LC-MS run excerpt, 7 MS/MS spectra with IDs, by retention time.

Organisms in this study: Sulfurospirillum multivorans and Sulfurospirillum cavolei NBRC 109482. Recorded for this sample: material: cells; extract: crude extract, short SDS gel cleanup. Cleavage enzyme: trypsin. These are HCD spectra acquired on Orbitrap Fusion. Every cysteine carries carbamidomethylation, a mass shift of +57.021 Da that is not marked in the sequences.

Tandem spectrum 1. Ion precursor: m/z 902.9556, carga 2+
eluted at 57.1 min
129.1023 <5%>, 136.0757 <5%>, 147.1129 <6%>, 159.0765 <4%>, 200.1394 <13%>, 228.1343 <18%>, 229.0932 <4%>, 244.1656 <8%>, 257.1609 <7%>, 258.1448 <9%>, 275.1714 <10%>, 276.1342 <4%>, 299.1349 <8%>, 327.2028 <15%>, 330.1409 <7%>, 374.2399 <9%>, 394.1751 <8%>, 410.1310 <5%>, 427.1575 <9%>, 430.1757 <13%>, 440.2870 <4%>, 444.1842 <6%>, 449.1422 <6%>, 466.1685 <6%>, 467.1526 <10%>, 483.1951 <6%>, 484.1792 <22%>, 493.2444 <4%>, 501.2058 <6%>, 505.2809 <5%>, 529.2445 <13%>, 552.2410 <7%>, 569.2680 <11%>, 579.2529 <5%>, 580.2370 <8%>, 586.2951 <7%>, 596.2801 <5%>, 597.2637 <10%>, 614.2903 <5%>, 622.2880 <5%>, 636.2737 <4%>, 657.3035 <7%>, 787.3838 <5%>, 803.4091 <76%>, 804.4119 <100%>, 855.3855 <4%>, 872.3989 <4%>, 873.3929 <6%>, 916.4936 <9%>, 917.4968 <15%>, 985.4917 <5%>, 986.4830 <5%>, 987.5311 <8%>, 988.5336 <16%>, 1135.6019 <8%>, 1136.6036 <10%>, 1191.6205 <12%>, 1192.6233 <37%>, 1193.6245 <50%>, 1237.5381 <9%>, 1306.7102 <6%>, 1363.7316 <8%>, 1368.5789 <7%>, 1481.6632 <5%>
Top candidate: TGGNNGIGFAIPSNMVQK
Probability correct: 0.99
Also possible: none close
Explained intensity: 43%; Protein: Periplasmic serine endoprotease (SMUL_1965, A0AA86ALV4); Location: 243-260
Annotated peaks: 129.10 is y1-H2O | 147.11 is y1 | 159.08 is b2 | 228.13 is int(GIG) | 229.09 is int(GGN) | 257.16 is y2-H2O | 258.14 is y2-NH3 | 275.17 is y2 | 276.13 is int(GFA) | 299.13 is int(PSN) | 330.14 is b4 | 374.24 is y3 | 427.16 is b5-NH3 | 430.18 is int(PSNM) | 444.18 is b5 | 483.20 is b6-H2O | 484.18 is b6-NH3 | 501.21 is b6 | 505.28 is y4 | 529.24 is int(PSNMV) | 586.30 is a7 | 596.28 is b7-H2O | 597.26 is b7-NH3 | 614.29 is b7 | 657.30 is int(PSNMVQ) | 803.41 is y7 | 872.40 is b10-NH3 | 916.49 is y8 | 987.53 is y9 | 1191.62 is y11

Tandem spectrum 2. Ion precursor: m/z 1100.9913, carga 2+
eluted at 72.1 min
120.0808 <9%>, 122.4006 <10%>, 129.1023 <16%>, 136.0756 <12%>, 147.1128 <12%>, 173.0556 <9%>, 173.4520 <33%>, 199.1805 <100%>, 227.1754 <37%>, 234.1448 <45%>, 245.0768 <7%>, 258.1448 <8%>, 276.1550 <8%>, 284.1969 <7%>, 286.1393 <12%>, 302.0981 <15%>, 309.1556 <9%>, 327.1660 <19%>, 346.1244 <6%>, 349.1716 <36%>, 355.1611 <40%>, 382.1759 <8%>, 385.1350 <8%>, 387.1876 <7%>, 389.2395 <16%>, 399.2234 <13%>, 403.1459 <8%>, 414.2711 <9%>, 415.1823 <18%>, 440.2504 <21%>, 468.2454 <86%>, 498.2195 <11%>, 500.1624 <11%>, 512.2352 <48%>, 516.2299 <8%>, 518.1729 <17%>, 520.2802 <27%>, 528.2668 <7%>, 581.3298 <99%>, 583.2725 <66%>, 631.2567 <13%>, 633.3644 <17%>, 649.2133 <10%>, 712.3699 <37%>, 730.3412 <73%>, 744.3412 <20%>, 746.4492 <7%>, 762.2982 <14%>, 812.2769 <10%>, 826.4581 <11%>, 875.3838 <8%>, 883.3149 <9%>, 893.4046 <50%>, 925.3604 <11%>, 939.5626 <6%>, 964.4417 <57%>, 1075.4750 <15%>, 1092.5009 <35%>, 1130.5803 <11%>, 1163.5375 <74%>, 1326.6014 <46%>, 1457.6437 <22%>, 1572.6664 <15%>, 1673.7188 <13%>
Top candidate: IIGDETDMYAQAYFAYDSK
Probability correct: 0.99
Also possible: none close
Explained intensity: 60%
Annotated peaks: 120.08 is Imm-F | 129.10 is y1-H2O | 136.08 is Imm-Y | 147.11 is y1 | 173.06 is int(GD) | 199.18 is a2 | 227.18 is b2 | 234.14 is y2 | 245.08 is int(DE) | 284.20 is b3 | 286.14 is int(IGD) | 302.10 is int(GDE) | 346.12 is int(DET) | 349.17 is y3 | 382.18 is int(AYF) | 399.22 is b4 | 403.15 is int(GDET) | 415.18 is int(IGDE) | 512.24 is y4 | 528.27 is b5 | 583.27 is y5 | 730.34 is y6 | 744.34 is b7 | 875.38 is b8 | 893.40 is y7 | 964.44 is y8 | 1075.48 is y9-NH3 | 1092.50 is y9 | 1163.54 is y10 | 1326.60 is y11 | 1457.64 is y12 | 1572.67 is y13 | 1673.72 is y14

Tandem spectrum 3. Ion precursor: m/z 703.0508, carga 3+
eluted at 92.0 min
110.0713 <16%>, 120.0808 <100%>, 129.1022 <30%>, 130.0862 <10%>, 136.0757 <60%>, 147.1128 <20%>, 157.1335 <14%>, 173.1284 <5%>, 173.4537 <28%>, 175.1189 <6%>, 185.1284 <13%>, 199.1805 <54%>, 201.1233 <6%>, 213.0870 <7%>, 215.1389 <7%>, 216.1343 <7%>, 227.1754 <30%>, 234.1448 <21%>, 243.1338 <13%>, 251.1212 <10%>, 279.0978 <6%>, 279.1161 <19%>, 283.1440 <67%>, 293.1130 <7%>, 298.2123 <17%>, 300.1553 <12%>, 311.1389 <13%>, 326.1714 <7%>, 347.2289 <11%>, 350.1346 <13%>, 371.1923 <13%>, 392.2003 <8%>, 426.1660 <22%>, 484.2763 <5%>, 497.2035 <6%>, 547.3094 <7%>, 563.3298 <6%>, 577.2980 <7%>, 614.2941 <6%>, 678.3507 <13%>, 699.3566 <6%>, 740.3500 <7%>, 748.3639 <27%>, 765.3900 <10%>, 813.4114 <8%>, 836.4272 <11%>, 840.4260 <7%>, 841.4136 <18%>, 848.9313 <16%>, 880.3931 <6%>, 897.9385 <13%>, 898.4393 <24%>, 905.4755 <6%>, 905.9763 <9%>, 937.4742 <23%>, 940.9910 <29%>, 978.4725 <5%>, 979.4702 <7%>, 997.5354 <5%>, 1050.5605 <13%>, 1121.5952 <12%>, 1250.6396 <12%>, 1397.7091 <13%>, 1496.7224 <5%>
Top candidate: IIAIADIFEALTASDRPYK
Probability correct: 0.95
Also possible: none close
Explained intensity: 59%
Annotated peaks: 120.08 is Imm-F | 129.10 is y1-H2O | 130.09 is y1-NH3 | 136.08 is Imm-Y | 147.11 is y1 | 157.13 is int(IA-CO) | 185.13 is int(IA) | 199.18 is a2 | 215.14 is int(LT) | 227.18 is b2 | 298.21 is b3 | 300.16 is int(IAD) | 371.19 is int(AIAD) | 563.33 is y4 | 678.35 is y5 | 699.36 is y12++ | 748.36 is y6-NH3 | 765.39 is y6 | 813.41 is y14++ | 836.43 is y7 | 848.93 is y15++ | 905.48 is y16++ | 905.98 is y16++ 13C | 937.47 is y8 | 940.99 is y17++ | 997.54 is y18++ | 1050.56 is y9 | 1121.60 is y10 | 1250.64 is y11 | 1397.71 is y12

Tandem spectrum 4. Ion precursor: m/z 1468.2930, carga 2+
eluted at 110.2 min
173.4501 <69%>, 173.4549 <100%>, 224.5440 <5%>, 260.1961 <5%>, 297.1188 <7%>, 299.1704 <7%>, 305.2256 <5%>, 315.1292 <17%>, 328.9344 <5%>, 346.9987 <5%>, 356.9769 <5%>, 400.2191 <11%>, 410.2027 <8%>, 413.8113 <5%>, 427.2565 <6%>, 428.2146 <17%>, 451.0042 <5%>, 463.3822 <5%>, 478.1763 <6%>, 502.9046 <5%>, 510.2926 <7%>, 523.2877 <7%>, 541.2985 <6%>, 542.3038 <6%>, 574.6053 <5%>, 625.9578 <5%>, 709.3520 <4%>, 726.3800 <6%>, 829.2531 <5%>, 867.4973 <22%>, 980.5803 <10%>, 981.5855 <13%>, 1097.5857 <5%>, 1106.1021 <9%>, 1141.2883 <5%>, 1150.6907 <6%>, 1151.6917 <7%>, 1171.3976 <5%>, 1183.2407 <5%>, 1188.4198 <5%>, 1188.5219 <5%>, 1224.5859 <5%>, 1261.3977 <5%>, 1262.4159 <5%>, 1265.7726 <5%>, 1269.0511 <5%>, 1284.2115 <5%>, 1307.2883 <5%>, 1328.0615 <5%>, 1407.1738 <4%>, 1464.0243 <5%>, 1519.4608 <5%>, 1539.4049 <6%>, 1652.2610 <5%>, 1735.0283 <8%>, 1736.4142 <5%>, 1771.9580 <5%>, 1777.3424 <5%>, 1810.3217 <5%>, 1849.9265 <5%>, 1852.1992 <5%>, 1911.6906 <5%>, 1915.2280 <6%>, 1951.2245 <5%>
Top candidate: EANLIANPGCYPTASILGILPFLSYLK
Probability correct: 0.90
Also possible: none close
Explained intensity: 28%; Protein: N-acetyl-gamma-glutamyl-phosphate reductase (argC, A0AA86DYD9); Location: 140-166
Annotated peaks: 260.20 is y2 | 297.12 is b3-H2O | 299.17 is int(ANL) | 315.13 is b3 | 400.22 is a4 | 410.20 is b4-H2O | 428.21 is b4 | 478.18 is int(PGCY) | 510.29 is y4 | 523.29 is b5-H2O | 541.30 is b5 | 709.35 is b7-NH3 | 726.38 is b7 | 867.50 is y7 | 980.58 is y8 | 1150.69 is y10 | 1151.69 is y10 13C

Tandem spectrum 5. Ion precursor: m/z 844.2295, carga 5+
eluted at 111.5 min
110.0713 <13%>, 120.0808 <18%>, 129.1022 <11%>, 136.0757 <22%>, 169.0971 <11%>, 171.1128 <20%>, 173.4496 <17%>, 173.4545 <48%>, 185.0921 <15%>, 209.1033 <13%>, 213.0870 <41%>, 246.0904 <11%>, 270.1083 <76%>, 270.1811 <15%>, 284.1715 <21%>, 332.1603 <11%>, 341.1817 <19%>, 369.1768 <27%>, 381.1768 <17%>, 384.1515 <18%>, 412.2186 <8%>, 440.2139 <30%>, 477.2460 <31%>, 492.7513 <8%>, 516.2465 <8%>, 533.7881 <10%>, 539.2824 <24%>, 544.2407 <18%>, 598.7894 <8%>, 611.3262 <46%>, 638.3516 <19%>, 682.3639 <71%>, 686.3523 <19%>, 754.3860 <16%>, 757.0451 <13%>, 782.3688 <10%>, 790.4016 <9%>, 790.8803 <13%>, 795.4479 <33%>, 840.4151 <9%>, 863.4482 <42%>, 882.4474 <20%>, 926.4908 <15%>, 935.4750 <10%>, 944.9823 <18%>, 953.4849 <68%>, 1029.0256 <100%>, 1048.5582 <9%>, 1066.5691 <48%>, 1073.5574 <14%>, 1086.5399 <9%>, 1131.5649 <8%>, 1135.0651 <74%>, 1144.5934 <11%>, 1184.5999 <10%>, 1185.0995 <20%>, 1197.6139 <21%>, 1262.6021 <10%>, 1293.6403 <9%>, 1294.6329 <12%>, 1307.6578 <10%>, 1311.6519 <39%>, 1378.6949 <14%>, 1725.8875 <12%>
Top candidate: EGFVHLAQAIMNPGDVAVVPDPAYPIHAYAFMIAGGNVHK
Probability correct: 0.99
Also possible: none close
Explained intensity: 89%; Protein: Aspartate aminotransferase (SMUL_0229, A0AA86AIW2); Location: 106-145
Annotated peaks: 110.07 is Imm-H | 120.08 is Imm-F | 129.10 is y1-H2O | 136.08 is Imm-Y | 169.10 is int(PA) | 171.11 is int(VA) | 185.09 is int(PD-CO) | 209.10 is int(HA) | 213.09 is int(PD) | 246.09 is int(MN) | 270.11 is int(PGD) | 270.18 is int(VAV) | 284.17 is y2 | 332.16 is int(PAY) | 369.18 is int(PGDV) | 381.18 is int(PDPA) | 384.15 is int(NPGD) | 440.21 is int(PGDVA) | 477.25 is b9++ | 533.79 is b10++ | 539.28 is int(PGDVAV) | 544.24 is int(PDPAY) | 611.33 is y6 | 682.36 is y7 | 686.35 is y19+++ | 754.39 is b7 | 757.05 is y21+++ | 782.37 is b15-NH3++ | 790.88 is b15++ | 795.45 is y8 | 840.42 is b16++ | 863.45 is y16++ | 882.45 is b8 | 926.49 is y9 | 935.48 is b9-H2O | 944.98 is y17++ | 953.48 is b9 | 1029.03 is y19++ | 1048.56 is b10-H2O | 1066.57 is b10 | 1073.56 is y10 | 1086.54 is y20++ | 1135.07 is y21++ | 1144.59 is y11 | 1184.60 is y22++ | 1185.10 is y22++ 13C | 1197.61 is b11 | 1293.64 is b12-H2O | 1294.63 is b12-NH3 | 1307.66 is y12 | 1311.65 is b12 | 1378.69 is y13 | 1725.89 is y16

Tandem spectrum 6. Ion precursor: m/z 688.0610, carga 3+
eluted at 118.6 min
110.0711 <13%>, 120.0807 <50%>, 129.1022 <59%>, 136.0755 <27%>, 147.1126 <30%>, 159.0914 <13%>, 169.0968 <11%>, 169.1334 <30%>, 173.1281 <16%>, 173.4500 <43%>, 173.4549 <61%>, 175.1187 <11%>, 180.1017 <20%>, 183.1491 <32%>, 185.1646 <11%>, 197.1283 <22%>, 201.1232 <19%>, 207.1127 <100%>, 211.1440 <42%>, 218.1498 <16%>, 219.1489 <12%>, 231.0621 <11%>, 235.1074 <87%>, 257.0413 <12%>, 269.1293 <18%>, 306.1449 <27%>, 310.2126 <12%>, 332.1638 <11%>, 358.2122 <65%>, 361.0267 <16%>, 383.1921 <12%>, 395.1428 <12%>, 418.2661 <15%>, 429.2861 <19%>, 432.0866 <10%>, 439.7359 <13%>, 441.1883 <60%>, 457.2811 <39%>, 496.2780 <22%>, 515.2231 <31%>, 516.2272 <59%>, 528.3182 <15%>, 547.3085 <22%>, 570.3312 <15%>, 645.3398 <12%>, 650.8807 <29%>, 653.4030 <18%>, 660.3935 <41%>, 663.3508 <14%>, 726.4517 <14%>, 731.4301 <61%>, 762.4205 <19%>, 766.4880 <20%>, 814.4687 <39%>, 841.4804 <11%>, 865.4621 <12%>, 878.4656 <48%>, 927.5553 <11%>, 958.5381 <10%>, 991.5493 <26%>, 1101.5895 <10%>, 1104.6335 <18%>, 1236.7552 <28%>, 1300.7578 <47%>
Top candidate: SFAPIFVPVLLM[Oxidation]AIESIAK
Probability correct: 0.99
Also possible: none close
Explained intensity: 67%; Protein: D-glycerate transporter (SMUL_0617, A0AA86E1M0); Location: 230-248
Annotated peaks: 120.08 is Imm-F | 129.10 is y1-H2O | 147.11 is y1 | 169.10 is int(AP) | 169.13 is int(VP-CO) | 183.15 is int(PI-CO) | 197.13 is int(VP) | 201.12 is y2-NH3 | 207.11 is a2 | 211.14 is int(PI) | 218.15 is y2 | 235.11 is b2 | 306.14 is b3 | 310.21 is int(PVL) | 332.16 is int(LM[Oxidation]A) | 358.21 is int(PIF) | 418.27 is y4 | 439.74 is y8++ | 457.28 is int(PIFV) | 496.28 is y9++ | 547.31 is y5 | 570.33 is int(PVLLM[Oxidation]) | 645.34 is b6-H2O | 650.88 is y12++ | 653.40 is int(PIFVPV) | 660.39 is y6 | 663.35 is b6 | 731.43 is y7 | 762.42 is b7 | 814.47 is y8-CH4SO | 878.47 is y8 | 927.56 is y9-CH4SO | 958.54 is b9 | 991.55 is y9 | 1104.63 is y10 | 1236.76 is y12-CH4SO | 1300.76 is y12

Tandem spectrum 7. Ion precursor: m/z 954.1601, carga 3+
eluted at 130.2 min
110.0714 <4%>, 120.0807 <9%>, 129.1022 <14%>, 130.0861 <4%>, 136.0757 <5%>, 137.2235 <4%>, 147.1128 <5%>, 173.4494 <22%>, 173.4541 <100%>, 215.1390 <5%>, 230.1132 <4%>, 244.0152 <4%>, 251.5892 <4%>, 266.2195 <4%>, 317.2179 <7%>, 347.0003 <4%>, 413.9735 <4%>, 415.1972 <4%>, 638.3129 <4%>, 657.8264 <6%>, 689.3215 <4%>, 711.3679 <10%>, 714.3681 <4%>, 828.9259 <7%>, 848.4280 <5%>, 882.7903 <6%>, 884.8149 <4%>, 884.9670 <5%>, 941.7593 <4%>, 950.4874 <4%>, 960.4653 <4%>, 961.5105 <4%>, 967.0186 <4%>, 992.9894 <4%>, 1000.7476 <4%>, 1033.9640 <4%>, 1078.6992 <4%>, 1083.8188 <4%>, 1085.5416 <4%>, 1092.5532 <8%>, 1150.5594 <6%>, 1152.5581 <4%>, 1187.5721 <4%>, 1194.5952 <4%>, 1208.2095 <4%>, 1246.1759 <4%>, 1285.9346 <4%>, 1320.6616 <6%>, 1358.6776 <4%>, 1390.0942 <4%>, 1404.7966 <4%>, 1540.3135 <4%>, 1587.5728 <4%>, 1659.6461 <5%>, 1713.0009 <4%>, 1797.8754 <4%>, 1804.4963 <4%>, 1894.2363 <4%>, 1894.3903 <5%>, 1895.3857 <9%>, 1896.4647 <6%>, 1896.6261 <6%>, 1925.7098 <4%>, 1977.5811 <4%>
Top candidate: SKHQFQTEVTQLLDLMIHSLYSNK
Probability correct: 0.90
Also possible: none close
Explained intensity: 23%; Protein: Chaperone protein HtpG (htpG, A0AA86AMI3); Location: 2-25
Annotated peaks: 110.07 is Imm-H | 120.08 is Imm-F | 129.10 is y1-H2O | 130.09 is y1-NH3 | 136.08 is Imm-Y | 147.11 is y1 | 657.83 is b11++ | 711.37 is y6 | 714.37 is b12++ | 848.43 is y7 | 884.97 is b15++ | 950.49 is b16++ | 961.51 is y8 | 1085.54 is b9 | 1092.55 is y9 | 1320.66 is y11